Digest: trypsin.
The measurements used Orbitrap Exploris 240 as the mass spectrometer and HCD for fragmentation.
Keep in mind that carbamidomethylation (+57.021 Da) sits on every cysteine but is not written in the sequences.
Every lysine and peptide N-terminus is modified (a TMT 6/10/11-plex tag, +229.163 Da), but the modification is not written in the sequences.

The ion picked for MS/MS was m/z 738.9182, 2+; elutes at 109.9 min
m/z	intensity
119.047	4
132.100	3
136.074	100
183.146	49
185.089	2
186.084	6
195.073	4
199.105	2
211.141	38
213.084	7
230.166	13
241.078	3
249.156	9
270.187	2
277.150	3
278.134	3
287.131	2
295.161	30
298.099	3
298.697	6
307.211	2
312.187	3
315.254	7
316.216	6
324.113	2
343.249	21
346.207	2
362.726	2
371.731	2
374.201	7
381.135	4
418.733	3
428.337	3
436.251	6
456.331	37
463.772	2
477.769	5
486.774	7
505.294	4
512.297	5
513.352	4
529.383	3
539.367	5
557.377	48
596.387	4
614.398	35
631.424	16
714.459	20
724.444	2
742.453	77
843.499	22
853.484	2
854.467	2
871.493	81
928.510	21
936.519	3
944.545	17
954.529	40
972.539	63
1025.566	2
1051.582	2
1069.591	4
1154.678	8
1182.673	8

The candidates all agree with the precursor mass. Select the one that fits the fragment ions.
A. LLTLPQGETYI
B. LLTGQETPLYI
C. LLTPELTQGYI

Choose B, LLTGQETPLYI. Counting the matched b and y ions gives 6 for A, 12 for B and 6 for C.

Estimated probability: 99%
Peak labels:
mz,ion
132.100,y1
136.074,Imm-Y
183.146,int(PL-CO)
186.084,int(GQ)
199.105,int(TP)
211.141,int(PL)
230.166,cleaved tag
277.150,y2-H2O
287.131,int(TGQ)
295.161,y2
312.187,int(TPL)
315.254,a1
343.249,b1
374.201,int(PLY)
428.337,a2
456.331,b2
505.294,y4
529.383,a3
539.367,b3-H2O
557.377,b3
596.387,b4-H2O
614.398,b4
714.459,a5
724.444,b5-H2O
742.453,b5
843.499,a6
853.484,b6-H2O
854.467,b6-NH3
871.493,b6
944.545,a7
954.529,b7-H2O
972.539,b7
1051.582,b8-H2O
1069.591,b8
1154.678,a9
1182.673,b9